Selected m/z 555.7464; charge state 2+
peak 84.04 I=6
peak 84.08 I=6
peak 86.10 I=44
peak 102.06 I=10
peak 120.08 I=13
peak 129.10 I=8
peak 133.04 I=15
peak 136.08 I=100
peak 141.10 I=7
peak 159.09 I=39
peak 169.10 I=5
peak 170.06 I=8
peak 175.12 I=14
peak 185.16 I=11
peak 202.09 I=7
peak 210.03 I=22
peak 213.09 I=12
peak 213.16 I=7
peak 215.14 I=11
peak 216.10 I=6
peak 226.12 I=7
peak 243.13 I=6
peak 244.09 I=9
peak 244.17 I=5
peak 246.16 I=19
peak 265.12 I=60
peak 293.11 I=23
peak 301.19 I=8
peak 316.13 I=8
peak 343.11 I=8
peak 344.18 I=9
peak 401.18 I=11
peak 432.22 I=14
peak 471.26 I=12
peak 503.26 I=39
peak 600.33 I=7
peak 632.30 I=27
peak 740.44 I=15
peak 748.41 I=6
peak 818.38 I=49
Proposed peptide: YEWEAGEAR
Assignment confidence: almost certain
Modified residues: none | Formula: C49H67N13O17 | Theoretical neutral mass: 1109.4778 Da | Explained intensity: 60% | Neutral mass: 1109.478 Da | Residues the ladder does not order: Y1-E2, G6-E7
Explained peaks: immonium E-18 (84.04), immonium E (102.06), immonium Y (136.08), immonium W (159.09), y1 (175.12), y2 (246.16), a2 (265.12), b2 (293.11), int(EW) (316.13), y7-17^2+ (401.18), y4 (432.22), y5 (503.26), y6 (632.30), y7 (818.38)

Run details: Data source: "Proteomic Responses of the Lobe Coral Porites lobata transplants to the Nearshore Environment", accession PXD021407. The sample comes from Porites lobata. Sample details: material: coral fragment; extract: host S9 post-mitochondrial protein fraction, tryptic digest. The protease used was trypsin. Mass spectrometer Q Exactive, fragmentation HCD.